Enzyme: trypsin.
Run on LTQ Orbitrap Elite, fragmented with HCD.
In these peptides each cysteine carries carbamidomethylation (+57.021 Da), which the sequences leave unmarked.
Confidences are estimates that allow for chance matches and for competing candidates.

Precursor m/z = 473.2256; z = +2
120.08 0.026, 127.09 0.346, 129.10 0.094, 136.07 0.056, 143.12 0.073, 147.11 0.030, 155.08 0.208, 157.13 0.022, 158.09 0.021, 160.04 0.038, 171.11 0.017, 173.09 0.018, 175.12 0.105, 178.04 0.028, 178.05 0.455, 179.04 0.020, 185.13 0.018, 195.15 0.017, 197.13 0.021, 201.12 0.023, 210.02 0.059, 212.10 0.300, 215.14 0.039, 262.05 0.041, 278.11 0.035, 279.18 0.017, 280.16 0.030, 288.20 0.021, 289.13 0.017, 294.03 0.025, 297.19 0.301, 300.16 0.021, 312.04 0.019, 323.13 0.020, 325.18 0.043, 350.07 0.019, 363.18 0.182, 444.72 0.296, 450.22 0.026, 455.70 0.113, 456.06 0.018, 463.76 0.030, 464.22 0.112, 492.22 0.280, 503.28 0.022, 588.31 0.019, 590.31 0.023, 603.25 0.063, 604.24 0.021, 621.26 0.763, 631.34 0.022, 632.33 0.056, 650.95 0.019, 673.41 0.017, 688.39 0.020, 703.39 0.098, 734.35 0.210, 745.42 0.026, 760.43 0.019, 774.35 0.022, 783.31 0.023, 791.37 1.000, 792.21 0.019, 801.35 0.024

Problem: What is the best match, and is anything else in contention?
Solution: GPGLEEGMR
Estimated confidence: 99%

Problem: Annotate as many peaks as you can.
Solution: [(175.12, "y1"), (363.18, "y3"), (492.22, "y4"), (621.26, "y5"), (734.35, "y6"), (791.37, "y7"), (444.72, "y8^2"), (155.08, "b2"), (212.10, "b3"), (325.18, "b4"), (158.09, "y1-NH3"), (289.13, "y2-NH3"), (603.25, "y5-H2O"), (604.24, "y5-NH3"), (774.35, "y7-NH3"), (127.09, "a2"), (297.19, "a4"), (464.22, "prec-H2O^2"), (143.12, "int. GL-CO"), (171.11, "int. GL"), (300.16, "int. GLE")]

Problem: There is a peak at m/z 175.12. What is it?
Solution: The m/z 175.12 peak is y1, meaning the last residue (R), charge 1+.